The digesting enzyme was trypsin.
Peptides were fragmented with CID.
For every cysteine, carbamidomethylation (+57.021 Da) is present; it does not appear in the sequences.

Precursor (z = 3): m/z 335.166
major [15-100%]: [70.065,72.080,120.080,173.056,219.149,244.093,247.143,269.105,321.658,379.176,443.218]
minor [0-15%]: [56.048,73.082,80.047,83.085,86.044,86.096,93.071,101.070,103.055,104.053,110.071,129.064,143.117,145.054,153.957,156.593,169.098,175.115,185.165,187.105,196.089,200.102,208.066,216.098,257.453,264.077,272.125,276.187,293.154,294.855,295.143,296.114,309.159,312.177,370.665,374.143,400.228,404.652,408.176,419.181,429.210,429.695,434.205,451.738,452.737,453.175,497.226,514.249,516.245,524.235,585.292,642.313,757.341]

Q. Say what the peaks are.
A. 312.18 (y2 +HR); 156.59 (y2++); 443.22 (y3 +M); 514.25 (y4 +A); 585.29 (y5 +A); 293.15 (y5++); 642.31 (y6 +G); 321.66 (y6++); 757.34 (y7 +D); 379.18 (y7++); 247.14 (b2 +FV); 497.23 (y4-NH3); 370.67 (y7-NH3++); 219.15 (a2); 173.06 (int DG); 200.10 (int GAA); 244.09 (int DGA); 269.11 (int MH); 272.13 (int VDG); 72.08 (immonium V); 104.05 (immonium M); 110.07 (immonium H); 120.08 (immonium F); 73.08 (immonium V 13C)

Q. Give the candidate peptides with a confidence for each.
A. {"FVDGAAMHR": "near certain"}

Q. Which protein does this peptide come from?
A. 1,2-phenylacetyl-CoA epoxidase subunit A (paaA, I3RB89), residues 123 to 131.